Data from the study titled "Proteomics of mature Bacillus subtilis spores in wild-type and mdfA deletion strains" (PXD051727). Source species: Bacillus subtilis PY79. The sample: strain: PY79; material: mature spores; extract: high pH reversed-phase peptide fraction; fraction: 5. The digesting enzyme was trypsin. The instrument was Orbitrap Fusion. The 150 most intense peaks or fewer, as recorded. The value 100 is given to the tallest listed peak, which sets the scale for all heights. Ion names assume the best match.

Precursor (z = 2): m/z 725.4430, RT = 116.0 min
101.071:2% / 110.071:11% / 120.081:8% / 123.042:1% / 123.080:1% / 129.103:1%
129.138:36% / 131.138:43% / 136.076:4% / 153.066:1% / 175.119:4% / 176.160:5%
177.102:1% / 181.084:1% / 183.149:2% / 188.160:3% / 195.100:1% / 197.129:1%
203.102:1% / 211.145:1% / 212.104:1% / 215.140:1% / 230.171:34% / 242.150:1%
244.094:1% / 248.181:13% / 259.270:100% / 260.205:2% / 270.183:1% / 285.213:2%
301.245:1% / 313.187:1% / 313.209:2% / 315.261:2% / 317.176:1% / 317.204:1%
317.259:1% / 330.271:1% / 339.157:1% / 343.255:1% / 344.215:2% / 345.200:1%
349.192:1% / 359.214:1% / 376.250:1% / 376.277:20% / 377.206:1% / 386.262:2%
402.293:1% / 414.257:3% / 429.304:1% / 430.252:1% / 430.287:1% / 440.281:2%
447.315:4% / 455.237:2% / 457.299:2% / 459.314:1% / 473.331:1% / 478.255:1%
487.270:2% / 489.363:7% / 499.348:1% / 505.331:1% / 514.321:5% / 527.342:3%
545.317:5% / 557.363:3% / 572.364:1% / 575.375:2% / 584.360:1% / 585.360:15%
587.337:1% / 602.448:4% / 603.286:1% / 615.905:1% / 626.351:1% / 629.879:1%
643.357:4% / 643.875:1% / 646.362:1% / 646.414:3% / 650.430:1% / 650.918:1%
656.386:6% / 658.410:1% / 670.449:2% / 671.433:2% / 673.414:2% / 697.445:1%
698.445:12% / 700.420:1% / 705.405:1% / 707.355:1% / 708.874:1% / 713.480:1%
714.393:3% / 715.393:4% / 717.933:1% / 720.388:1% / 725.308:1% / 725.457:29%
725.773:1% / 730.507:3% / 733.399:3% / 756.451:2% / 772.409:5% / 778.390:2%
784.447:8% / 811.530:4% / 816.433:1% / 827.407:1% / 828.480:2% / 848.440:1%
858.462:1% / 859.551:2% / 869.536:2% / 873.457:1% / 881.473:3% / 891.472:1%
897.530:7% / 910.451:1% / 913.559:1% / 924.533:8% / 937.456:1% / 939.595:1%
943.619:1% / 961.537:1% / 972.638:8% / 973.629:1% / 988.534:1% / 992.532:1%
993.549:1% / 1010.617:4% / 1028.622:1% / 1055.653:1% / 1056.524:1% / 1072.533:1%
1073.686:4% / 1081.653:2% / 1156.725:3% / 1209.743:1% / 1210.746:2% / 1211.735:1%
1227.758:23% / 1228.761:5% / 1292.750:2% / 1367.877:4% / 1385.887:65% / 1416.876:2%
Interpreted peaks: 101.071 imm(Q) | 129.138 reporter ion | 131.138 reporter ion | 230.171 tag ion | 376.277 y1 | 377.206 b1 | 414.257 b2-64 | 478.255 b2 | 489.363 y2 | 527.342 b3-64 | 602.448 y3 | 656.386 b4-64 | 713.480 y4-17 | 720.388 b4 | 730.507 y4 | 784.447 b5-64 | 848.440 b5 | 859.551 y5 | 897.530 b6-64 | 961.537 b6 | 972.638 y6 | 1010.617 b7-64 | 1073.686 y7
Candidate: (tmt)-M(ox)TLEQLLK(tmt)
Estimated confidence: probable, 90%
Alternatives: none close
Modifications: a TMT 6/10/11-plex tag on the N-terminus, oxidation on M1 and a TMT 6/10/11-plex tag on K8 | Chemical formula: C59[13C]8H118N12[15N]2O18S | Precursor mass error: +2.5 ppm | Matched intensity: 30% | Bond coverage: 7 of 7 | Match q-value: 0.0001 | Source protein: Putative ABC transporter substrate-binding lipoprotein YhfQ (yhfQ, C0SP94) | Protein's organism: Bacillus subtilis | Order not fixed by the main ion series: none